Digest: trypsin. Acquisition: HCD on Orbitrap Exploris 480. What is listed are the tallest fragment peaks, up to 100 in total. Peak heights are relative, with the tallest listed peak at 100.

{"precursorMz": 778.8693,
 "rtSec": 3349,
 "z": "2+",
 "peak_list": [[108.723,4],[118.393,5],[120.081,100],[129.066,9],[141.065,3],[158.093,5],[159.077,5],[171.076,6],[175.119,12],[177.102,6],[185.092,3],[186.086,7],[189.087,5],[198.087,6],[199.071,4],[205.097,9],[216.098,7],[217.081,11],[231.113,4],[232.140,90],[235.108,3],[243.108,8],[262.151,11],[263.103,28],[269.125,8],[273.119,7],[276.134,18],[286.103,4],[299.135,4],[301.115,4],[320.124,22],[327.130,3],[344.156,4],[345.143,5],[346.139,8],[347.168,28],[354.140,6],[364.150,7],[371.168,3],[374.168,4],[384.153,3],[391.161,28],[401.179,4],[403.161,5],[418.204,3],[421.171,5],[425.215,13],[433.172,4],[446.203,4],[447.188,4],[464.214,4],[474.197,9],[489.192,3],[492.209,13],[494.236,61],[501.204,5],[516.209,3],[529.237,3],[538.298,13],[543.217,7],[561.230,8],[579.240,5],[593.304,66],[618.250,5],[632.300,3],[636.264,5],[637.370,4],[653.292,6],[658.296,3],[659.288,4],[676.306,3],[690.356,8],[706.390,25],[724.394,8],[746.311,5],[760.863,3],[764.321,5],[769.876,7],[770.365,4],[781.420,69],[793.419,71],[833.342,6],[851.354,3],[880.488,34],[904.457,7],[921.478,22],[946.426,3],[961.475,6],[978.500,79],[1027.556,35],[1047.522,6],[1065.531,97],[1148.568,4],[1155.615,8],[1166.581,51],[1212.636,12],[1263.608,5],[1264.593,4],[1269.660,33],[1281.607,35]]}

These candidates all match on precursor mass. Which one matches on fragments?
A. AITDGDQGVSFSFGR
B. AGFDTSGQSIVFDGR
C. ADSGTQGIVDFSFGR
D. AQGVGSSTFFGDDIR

Select B (AGFDTSGQSIVFDGR). The counts of b and y ions that match are 2 for A, 20 for B, 2 for C and 1 for D.

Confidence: very high, 99%
Ions assigned: 120.081 = immonium F; 129.066 = b2; 158.093 = y1-NH3; 171.076 = internal-TS-H2O; 175.119 = y1; 177.102 = internal-GF-CO; 186.086 = internal-GQ; 189.087 = internal-TS; 198.087 = internal-QS-H2O; 199.071 = internal-DT-H2O; 205.097 = internal-GF; 216.098 = internal-QS; 217.081 = internal-DT; 232.140 = y2; 235.108 = internal-FD-CO; 263.103 = internal-FD; 273.119 = internal-SGQ; 276.134 = b3; 320.124 = internal-GFD; 346.139 = internal-FDT-H2O; 347.168 = y3; 364.150 = internal-FDT; 374.168 = internal-TSGQ; 391.161 = b4; 421.171 = internal-GFDT; 464.214 = a5; 474.197 = b5-H2O; 492.209 = b5; 494.236 = y4; 561.230 = b6-H2O; 579.240 = b6; 593.304 = y5; 618.250 = b7-H2O; 632.300 = y12-H2O^2+; 636.264 = b7; 706.390 = y6; 746.311 = b8-H2O; 764.321 = b8; 770.365 = p-NH3^2+; 793.419 = y7; 833.342 = b9-H2O; 851.354 = b9; 904.457 = y8-NH3; 921.478 = y8; 946.426 = b10-H2O; 961.475 = y9-NH3; 978.500 = y9; 1047.522 = y10-H2O; 1065.531 = y10; 1148.568 = y11-H2O; 1166.581 = y11; 1281.607 = y12
Likely interfering peptide: ASQGGQFVGSVLYSR (2+), giving 159.077 = b2; 262.151 = y2; 344.156 = b4; 401.179 = b5; 425.215 = y3; 529.237 = b6; 538.298 = y4; 637.370 = y5; 676.306 = b7; 724.394 = y6; 781.420 = y7; 880.488 = y8; 1027.556 = y9; 1155.615 = y10; 1212.636 = y11; 1269.660 = y12